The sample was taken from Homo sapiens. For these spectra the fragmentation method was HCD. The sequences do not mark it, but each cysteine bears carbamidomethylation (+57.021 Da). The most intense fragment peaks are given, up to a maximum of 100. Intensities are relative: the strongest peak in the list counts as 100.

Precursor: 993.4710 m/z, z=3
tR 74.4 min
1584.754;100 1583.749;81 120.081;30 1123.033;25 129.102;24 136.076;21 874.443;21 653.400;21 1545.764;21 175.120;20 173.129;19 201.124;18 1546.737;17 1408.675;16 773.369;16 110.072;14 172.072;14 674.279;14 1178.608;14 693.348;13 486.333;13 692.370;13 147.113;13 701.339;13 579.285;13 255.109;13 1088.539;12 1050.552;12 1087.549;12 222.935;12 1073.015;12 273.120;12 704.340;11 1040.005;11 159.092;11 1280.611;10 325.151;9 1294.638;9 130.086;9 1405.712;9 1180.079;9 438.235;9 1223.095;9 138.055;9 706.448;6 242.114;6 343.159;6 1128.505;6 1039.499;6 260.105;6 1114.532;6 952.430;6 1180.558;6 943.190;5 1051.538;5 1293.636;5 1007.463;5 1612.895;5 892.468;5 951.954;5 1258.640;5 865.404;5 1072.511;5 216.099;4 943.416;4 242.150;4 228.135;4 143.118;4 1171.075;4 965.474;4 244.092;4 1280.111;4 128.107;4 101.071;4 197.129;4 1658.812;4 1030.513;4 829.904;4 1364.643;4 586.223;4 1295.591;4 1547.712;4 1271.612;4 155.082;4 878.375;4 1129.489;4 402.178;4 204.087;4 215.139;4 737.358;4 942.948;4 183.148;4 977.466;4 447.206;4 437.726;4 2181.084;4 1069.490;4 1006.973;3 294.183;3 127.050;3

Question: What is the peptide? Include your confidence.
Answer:
1. GNTFNSITLQDEIHDDQGTTVIFQER | 0.90

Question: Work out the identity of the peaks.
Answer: 175.12 y1 +R; 579.29 y4 +FQE; 692.37 y5 +I; 1050.55 y9; 1178.61 y10 +Q; 1293.64 y11 +D; 1408.68 y12 +D; 773.37 y13 2+ +H; 1658.81 y14 +I; 829.90 y14 2+; 951.95 y16 2+ +DE; 1072.51 y18 2+ +LQ; 1123.03 y19 2+ +T; 1223.10 y21 2+ +SI; 1280.11 y22 2+ +N; 172.07 b2 +GN; 273.12 b3 +T; 438.24 y7-NH3 2+; 942.95 y16-H2O 2+; 943.42 y16-NH3 2+; 1006.97 y17-H2O 2+; 1007.46 y17-NH3 2+; 1114.53 y19-NH3 2+; 1171.08 y20-NH3 2+; 1271.61 y22-NH3 2+; 255.11 b3-H2O; 402.18 b4-H2O; 101.07 immonium Q; 110.07 immonium H; 120.08 immonium F; 1280.61 y22 2+ iso1

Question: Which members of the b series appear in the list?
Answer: b2 and b3.

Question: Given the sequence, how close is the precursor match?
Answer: The calculated value is m/z 993.4757, and the resulting error is -4.8 ppm.